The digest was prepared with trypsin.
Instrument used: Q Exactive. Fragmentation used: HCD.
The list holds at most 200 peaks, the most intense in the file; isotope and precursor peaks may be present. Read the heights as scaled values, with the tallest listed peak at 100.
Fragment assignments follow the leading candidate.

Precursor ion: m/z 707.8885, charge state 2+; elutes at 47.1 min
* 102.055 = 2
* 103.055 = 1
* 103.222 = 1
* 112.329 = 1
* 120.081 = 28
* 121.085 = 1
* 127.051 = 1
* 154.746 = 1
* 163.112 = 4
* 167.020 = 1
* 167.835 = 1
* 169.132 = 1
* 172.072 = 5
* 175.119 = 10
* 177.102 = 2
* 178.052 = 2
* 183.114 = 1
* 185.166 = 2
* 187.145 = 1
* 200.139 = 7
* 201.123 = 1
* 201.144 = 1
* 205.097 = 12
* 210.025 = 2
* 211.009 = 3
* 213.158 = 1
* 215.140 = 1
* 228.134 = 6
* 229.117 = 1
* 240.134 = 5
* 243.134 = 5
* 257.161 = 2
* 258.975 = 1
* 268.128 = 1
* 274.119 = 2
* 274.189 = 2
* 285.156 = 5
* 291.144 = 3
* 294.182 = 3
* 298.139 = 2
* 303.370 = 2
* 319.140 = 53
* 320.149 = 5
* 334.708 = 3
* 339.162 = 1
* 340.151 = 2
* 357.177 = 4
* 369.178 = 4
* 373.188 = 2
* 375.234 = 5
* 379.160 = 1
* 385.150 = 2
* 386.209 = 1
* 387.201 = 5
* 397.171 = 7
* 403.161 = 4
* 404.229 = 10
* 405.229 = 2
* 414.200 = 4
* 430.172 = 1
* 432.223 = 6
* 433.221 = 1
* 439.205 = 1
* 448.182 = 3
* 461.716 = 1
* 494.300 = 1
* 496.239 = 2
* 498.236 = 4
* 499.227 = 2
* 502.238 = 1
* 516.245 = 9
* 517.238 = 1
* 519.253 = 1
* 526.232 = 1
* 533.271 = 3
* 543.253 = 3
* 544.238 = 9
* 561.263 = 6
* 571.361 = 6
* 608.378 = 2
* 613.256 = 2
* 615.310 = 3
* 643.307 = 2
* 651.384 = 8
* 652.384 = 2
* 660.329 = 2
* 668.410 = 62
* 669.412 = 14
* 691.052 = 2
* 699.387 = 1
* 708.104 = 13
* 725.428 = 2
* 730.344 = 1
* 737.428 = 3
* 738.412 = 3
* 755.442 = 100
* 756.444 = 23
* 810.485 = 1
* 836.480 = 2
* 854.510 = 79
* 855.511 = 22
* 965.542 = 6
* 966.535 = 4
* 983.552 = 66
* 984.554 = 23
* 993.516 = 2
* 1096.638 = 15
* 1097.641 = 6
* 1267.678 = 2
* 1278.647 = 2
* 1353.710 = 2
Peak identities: 755.442 y7 | 854.510 y8 | 983.552 y9 | 668.410 y6 | 319.140 b3 | 120.081 immonium F | 756.444 y7 13C | 984.554 y9 13C | 855.511 y8 13C | 1096.638 y10 | 669.412 y6 13C | 205.097 b2 | 404.229 a4 | 175.119 y1 | 544.238 b5-NH3 | 651.384 y6-NH3 | 200.139 int NL-CO | 571.361 y5 | 965.542 y9-H2O | 561.263 b5 | 432.223 b4 | 228.134 int NL | 1097.641 y10 13C | 285.156 int GNL | 243.134 int LE | 172.072 int GN | 375.234 y3 | 414.200 int GNLE | 357.177 int NLE | 533.271 a5 | 291.144 a3 | 334.708 y6²⁺ | 543.253 b5-H2O | 294.182 int PPV | 737.428 y7-H2O | 738.412 y7-NH3 | 660.329 b6 | 257.161 y2-NH3 | 643.307 b6-NH3 | 274.189 y2 | 177.102 a2 | 405.229 a4 13C | 652.384 y6-NH3 13C | 102.055 immonium E | 201.123 int VT | 229.117 int EV | 183.114 int VT-H2O | 730.344 b7-NH3 | 215.140 int LE-CO | 494.300 int PPVTV | 201.144 int NL-CO 13C | 121.085 immonium F 13C
Peptide call: FGNLEVSPPVTVR
Match probability: 0.99
Modified residues: none; Bonds covered: 10 of 12; Species: Homo sapiens; Neutral mass: 1413.762 Da; Peptide ends: one end was not made by the enzyme; Order taken from the database: F1-G2, P9-V10